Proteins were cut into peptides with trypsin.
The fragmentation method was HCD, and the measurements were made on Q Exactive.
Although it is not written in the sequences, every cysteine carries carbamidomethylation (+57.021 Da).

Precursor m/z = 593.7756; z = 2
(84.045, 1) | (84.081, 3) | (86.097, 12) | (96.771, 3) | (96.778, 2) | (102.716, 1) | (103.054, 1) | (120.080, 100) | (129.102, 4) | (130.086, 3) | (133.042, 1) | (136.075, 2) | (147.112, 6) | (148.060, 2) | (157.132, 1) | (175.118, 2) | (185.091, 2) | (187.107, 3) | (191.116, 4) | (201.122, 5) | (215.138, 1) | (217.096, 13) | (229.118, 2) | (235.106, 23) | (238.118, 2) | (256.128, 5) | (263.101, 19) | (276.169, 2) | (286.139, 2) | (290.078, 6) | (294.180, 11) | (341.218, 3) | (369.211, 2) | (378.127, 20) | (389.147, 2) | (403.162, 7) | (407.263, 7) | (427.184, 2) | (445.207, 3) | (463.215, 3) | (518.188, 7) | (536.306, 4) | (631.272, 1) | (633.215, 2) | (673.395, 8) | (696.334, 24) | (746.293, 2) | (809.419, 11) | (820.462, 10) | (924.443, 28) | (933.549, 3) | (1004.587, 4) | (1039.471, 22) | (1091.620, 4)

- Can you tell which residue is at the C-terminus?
  Residue: lysine (K).

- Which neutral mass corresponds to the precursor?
  1185.537 Da, the result of (m/z minus 1.00728) times 2.

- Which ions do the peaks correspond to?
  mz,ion
147.112,y1+ +K
294.180,y2+ +F
407.263,y3+ +I
536.306,y4+ +E
696.334,y5+ +C
809.419,y6+ +I
924.443,y7+ +D
1039.471,y8+ +D
263.101,b2+ +FD
378.127,b3+ +D
129.102,y1-H2O+
130.086,y1-NH3+
276.169,y2-H2O+
235.106,a2+
201.122,int(DI-CO)
229.118,int(DI)
290.078,int(CE)
389.147,int(DIC)
403.162,int(ICE)
518.188,int(DICE)
84.045,E-H2O immonium
84.081,K-NH3 immonium
86.097,L/I immonium
120.080,F immonium
133.042,C(cam) immonium

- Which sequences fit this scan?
  FDDICEIFK (prob. 0.99)

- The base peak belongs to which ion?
  Ion F immonium is the peak at m/z 120.080: the immonium ion of phenylalanine.

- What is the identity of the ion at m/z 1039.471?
  The ion y8+ accounts for m/z 1039.471: the last 8 residues (DDICEIFK), charge 1+.

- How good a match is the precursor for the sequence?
  Since the calculated m/z is 593.7761, the error works out to -0.8 ppm.

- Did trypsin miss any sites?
  Missed sites: 0.